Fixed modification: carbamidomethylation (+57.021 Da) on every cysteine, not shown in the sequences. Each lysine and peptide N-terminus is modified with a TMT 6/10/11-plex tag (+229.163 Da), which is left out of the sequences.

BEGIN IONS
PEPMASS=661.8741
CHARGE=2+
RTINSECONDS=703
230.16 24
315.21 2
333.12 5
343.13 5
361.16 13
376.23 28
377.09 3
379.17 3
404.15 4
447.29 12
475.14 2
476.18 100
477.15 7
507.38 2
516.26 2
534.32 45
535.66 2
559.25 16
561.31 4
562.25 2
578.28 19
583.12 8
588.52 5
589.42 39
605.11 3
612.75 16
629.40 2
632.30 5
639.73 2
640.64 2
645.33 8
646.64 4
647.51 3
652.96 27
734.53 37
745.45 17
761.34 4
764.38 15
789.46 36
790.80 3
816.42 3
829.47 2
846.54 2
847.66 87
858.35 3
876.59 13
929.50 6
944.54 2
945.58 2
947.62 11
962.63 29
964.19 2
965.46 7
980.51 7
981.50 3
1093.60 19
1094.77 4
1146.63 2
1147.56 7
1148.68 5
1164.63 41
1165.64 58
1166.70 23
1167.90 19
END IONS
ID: MDLAESAK [98%]
Elemental formula: C51[13C]8H101N11[15N]2O18S
Precursor error: +1.4 ppm
Explained intensity: 57%
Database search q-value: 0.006
Source protein: Elongator complex protein 4 (ELP4, Q96EB1)
Protein's organism: Homo sapiens
Precursor neutral mass: 1321.734 Da
Residues the ladder does not order: A4-E5
Labelled peaks:
b_2 476.18
y_6 847.66
y_3 534.32
b_3 589.42
y_5 734.53
b_5 789.46
y_7 962.63
y_1 376.23
precursor-H2O^2+ 652.96
b_6 876.59
b_1 361.16
y_2 447.29
b_7 947.62
y_4-H2O 645.33
b_2 isotope 477.15
b_7-H2O 929.50
a_3 561.31
b_6-H2O 858.35
y_1 isotope 377.09
y_7-H2O 944.54
y_6-H2O 829.47

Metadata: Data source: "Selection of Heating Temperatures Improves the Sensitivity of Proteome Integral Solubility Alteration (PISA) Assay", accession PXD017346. The sample was obtained from Homo sapiens. Recorded for this sample: material: cell line lysate. Protein cleavage by trypsin. Setup: Orbitrap Fusion, CID. Fragments were measured at unit resolution, so match them within 0.5 m/z.